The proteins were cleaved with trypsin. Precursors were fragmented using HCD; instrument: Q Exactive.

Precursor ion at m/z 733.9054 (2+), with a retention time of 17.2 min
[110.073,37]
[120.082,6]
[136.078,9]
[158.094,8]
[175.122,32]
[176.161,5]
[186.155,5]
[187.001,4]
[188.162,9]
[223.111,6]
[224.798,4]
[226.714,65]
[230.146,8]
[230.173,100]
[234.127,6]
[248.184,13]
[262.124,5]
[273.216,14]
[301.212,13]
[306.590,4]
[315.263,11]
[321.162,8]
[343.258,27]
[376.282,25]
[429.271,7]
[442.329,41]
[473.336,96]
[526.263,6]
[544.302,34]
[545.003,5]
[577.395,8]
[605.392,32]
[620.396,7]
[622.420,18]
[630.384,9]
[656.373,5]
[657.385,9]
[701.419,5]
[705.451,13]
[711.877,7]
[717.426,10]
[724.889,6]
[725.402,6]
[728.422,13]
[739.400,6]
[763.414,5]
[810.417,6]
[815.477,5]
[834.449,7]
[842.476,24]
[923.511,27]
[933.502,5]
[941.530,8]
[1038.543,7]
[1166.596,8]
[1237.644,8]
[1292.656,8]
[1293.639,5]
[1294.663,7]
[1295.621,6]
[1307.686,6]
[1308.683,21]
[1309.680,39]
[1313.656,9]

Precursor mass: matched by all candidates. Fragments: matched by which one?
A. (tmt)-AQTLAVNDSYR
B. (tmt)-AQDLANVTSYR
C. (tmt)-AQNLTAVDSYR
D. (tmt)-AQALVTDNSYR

B.

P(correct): 0.99
Fragment annotation: [(230.17, "intact tag"), (544.30, "b3"), (175.12, "y1"), (923.51, "y8"), (842.48, "b6"), (273.22, "a1"), (728.42, "b5"), (301.21, "b1"), (657.39, "b4"), (136.08, "immonium Y"), (1292.66, "b10"), (1166.60, "y10"), (158.09, "y1-NH3"), (941.53, "b7"), (321.16, "y2-NH3"), (1038.54, "y9"), (1294.66, "b10 M+2"), (429.27, "b2"), (810.42, "y7"), (739.40, "y6"), (724.89, "p-H2O^2+"), (725.40, "p-NH3^2+"), (526.26, "y4"), (1293.64, "b10 M+1")]